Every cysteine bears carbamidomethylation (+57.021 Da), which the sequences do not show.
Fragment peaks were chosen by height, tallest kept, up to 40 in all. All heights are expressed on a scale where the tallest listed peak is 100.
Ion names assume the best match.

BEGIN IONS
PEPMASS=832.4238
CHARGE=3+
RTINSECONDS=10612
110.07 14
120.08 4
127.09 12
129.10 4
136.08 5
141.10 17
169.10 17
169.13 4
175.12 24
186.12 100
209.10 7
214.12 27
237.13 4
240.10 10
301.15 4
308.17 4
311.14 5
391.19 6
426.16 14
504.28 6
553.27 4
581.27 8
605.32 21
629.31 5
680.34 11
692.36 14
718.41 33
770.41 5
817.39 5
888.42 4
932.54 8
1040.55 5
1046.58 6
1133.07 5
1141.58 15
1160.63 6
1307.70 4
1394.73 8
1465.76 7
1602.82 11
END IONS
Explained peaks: 110.07: imm H | 120.08: imm F | 175.12: y1 | 186.12: a2 | 209.10: internal AH | 214.12: b2 | 237.13: internal HV | 301.15: b3 | 308.17: internal AHV | 391.19: y3 | 504.28: y4 | 605.32: y5 | 718.41: y6 | 932.54: y8 | 1040.55: y19(2+) | 1046.58: y9 | 1133.07: y21-NH3(2+) | 1141.58: y21(2+) | 1160.63: y10 | 1307.70: y11 | 1394.73: y12 | 1465.76: y13 | 1602.82: y14
Top hit: NVSDGIAHVHASFNNTIITITDR
Certainty: confident, 99%
PTMs: none
Monoisotopic mass: 2494.2564 Da
Precursor error: -2.8 ppm
Bonds covered: 15 of 22
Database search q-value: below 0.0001
From protein: Small ribosomal subunit protein uS11 (rpsK, Q7WR99)
Protein's organism: Bordetella bronchiseptica
Observed mass: 2494.250 Da

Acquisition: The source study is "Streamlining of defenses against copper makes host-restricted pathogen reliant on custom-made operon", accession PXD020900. Taxon: Bordetella bronchiseptica. The study examines how Bordetella species cope with copper excess. Bacteria grown in Stainer-Scholte medium with or without 2 mM CuSO4 were analysed by shotgun proteomics of soluble and insoluble fractions to find copper-induced proteins. Peptides were produced with trypsin as the protease. Measured on Q Exactive.